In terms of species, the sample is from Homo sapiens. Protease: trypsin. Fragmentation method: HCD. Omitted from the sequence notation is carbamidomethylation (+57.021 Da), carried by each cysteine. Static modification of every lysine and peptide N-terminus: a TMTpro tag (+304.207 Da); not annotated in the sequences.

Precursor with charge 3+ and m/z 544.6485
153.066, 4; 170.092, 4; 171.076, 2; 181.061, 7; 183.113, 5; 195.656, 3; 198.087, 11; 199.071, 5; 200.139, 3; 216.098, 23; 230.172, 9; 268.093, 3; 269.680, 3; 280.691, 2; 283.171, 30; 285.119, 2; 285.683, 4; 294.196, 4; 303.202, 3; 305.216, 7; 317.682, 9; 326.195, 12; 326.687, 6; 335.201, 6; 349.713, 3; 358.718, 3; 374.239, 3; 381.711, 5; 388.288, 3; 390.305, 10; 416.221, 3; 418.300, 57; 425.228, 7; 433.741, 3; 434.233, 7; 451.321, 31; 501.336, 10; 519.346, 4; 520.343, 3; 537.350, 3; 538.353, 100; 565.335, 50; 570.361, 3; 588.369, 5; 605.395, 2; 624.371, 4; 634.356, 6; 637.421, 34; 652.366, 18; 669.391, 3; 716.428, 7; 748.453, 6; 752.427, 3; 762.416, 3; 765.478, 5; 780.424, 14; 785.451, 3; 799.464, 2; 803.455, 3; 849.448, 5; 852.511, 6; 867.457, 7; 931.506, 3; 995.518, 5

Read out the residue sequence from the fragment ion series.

Precursor m/z 544.6485 at 3+ works out to 1630.924 Da neutral mass.

y series, read from the C-terminus, beginning at water plus a proton (19.018):
y1 451.321: +432.303 = K(+304.21)
y2 538.353: +87.032 = S
y3 637.421: +99.068 = V
y4 765.478: +128.057 = Q
y5 852.511: +87.033 = S
Spacing between the final y ion and MH+: 779.42 = a stretch of undetermined residues

The b-ion series, read from the N-terminus, with a start of 1.007 (one proton):
b1 418.300: +417.293 = L/I with the terminal +304.21
b2 565.335: +147.035 = M(+15.99)
b3 652.366: +87.031 = S
b4 780.424: +128.058 = Q
b5 867.457: +87.033 = S
b6 995.518: +128.061 = Q
Subtract the last b ion from the whole peptide (MH+, less water): 618.40 = a stretch of undetermined residues

The matched peptide is IM[+15.9949]SQSQVSK, calculated mass 1630.921 Da. The steps do not tell L from I, so the letters chosen there are not shown by the ladders.

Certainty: 0.99
Fragment ions: 198.087 -> SQ-H2O internal, 216.098 -> SQ internal, 269.680 -> y2++, 305.216 -> cleaved tag, 374.239 -> y4-H2O++, 390.305 -> a1+, 418.300 -> b1+, 451.321 -> y1+, 501.336 -> b2-CH4SO+, 520.343 -> y2-H2O+, 538.353 -> y2+, 565.335 -> b2+, 588.369 -> b3-CH4SO+, 624.371 -> a3+, 634.356 -> b3-H2O+, 637.421 -> y3+, 652.366 -> b3+, 716.428 -> b4-CH4SO+, 748.453 -> y4-NH3+, 752.427 -> a4+, 762.416 -> b4-H2O+, 765.478 -> y4+, 780.424 -> b4+, 803.455 -> b5-CH4SO+, 849.448 -> b5-H2O+, 852.511 -> y5+, 867.457 -> b5+, 995.518 -> b6+